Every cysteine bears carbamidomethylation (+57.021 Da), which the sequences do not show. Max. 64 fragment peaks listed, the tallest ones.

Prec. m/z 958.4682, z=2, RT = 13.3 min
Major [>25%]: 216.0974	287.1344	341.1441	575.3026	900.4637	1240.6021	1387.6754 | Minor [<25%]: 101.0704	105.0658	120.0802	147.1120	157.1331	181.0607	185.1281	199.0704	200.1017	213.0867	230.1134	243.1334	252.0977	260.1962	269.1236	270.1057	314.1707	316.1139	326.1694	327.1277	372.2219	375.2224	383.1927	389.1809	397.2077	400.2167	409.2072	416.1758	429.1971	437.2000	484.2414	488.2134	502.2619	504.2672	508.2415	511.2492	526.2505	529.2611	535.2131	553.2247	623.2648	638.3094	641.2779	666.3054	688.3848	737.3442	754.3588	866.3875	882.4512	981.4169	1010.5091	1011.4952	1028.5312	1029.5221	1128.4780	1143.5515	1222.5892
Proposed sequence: SQALEFPDQPDIAEDLK [99%]
Mods: none; Calculated mass: 1914.9211 Da; Precursor mass error: +0.4 ppm; Matched intensity: 84%; Order taken from the database: S1-Q2, P10-D11
Interpreted peaks:
101.0704,Q immonium
120.0802,F immonium
147.1120,y1
157.1331,internal AL-CO
185.1281,internal AL
199.0704,b2-NH3
200.1017,internal QA
213.0867,internal PD
216.0974,b2
243.1334,internal LE
260.1962,y2
269.1236,b3-H2O
270.1057,b3-NH3
287.1344,b3
314.1707,internal ALE
316.1139,internal AED
326.1694,internal PDI
341.1441,internal PDQ
372.2219,a4
375.2224,y3
383.1927,b4-NH3
397.2077,internal PDIA
400.2167,b4
429.1971,internal DIAE
488.2134,internal FPDQ
504.2672,y4
511.2492,b5-H2O
526.2505,internal PDIAE
529.2611,b5
553.2247,internal PDQPD
575.3026,y5
641.2779,internal PDIAED
666.3054,internal PDQPDI
688.3848,y6
882.4512,y8-H2O
900.4637,y8
1010.5091,y9-H2O
1011.4952,y9-NH3
1028.5312,y9
1143.5515,y10
1222.5892,y11-H2O
1240.6021,y11
1387.6754,y12

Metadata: Digestion of the proteins employed trypsin. What were the spectra measured on? Orbitrap Fusion Lumos.